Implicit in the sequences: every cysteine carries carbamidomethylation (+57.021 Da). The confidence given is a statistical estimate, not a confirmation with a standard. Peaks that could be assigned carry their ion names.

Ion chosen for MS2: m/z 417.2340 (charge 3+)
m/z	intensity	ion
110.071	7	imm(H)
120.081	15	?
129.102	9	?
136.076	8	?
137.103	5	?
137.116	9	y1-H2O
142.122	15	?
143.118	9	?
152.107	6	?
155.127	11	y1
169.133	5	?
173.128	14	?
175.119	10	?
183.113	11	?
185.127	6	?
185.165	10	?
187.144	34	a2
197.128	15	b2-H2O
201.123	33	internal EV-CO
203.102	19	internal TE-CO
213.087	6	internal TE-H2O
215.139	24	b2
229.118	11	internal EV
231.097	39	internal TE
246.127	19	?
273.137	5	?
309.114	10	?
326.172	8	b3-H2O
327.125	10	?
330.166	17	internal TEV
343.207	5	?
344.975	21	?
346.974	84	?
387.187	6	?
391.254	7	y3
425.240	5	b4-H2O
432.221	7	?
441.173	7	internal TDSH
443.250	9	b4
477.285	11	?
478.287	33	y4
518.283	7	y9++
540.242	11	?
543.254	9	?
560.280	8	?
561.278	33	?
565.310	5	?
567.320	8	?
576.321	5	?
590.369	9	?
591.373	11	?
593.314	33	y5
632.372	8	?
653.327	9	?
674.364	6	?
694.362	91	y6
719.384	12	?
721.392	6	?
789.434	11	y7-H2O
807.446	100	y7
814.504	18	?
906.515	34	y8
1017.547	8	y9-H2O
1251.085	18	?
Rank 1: LTEVLTDSHVK(+8) (prob. 99%)
Elemental formula: C48[13C]6H92N12[15N]2O19
Calculated monoisotopic mass: 1248.6805 Da
Mass error: -0.3 ppm
Cleavages seen: 8 of 10
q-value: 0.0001
Source protein: Stalled ribosome sensor GCN1 (GCN1, Q92616)
Precursor neutral mass: 1248.680 Da
Order not shown by the fragments: L1-T2, H9-V10

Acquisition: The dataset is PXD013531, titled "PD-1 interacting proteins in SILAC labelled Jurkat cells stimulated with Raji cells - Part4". The specimen is from Homo sapiens. Sample details: strain: Jurkat T cells with heavy-labelled Raji B cells; material: PD-1-OST affinity-purified complexes from cell lysate; extract: Strep-Tactin affinity purification. Cleavage enzyme: trypsin. Instrument: Orbitrap Fusion Lumos. Fragment m/z values are singly charged equivalents where a charge could be assigned, and as recorded otherwise.